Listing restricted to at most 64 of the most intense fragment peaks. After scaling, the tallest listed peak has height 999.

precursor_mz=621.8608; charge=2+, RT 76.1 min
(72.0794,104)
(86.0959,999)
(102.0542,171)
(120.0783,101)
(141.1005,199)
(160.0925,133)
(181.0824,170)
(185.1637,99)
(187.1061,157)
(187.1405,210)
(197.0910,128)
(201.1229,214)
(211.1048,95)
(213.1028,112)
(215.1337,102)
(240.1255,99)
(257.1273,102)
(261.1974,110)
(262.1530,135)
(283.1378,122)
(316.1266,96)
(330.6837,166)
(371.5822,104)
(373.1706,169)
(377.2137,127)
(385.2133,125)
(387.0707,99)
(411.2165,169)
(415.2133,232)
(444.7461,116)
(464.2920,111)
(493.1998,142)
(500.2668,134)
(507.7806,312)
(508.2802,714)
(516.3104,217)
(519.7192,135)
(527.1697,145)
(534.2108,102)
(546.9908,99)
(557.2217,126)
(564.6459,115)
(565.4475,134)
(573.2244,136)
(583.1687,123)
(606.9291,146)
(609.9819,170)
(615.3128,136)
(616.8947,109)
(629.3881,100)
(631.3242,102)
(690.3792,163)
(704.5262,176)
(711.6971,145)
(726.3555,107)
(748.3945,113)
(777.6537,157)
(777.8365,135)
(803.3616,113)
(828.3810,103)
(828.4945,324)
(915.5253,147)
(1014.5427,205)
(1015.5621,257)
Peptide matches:
#1 DSLVAQILQQK - 85%
#2 other - 15%
PTMs: none | Formula: C54H95N15O18 | Calculated monoisotopic mass: 1241.6980 Da | Mass error: +7.3 ppm | Backbone bonds with an ion: 4 of 10 | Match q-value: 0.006 | Observed mass: 1241.707 Da
Assignments:
516.3104	y4
629.3881	y5 +I
828.4945	y7 +AQ
464.2920	y8++ +V
415.2133	b4
72.0794	immonium V
86.0959	immonium L/I

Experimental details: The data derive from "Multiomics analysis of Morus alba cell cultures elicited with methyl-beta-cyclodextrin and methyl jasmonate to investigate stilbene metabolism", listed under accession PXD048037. Sample source (organism): Morus alba. Conditions of this sample: material: suspension culture cells; extract: total protein, phenol extraction, tryptic digest. Enzyme used for proteolysis: trypsin. These are CID spectra acquired on 6550 iFunnel Q-TOF LC/MS.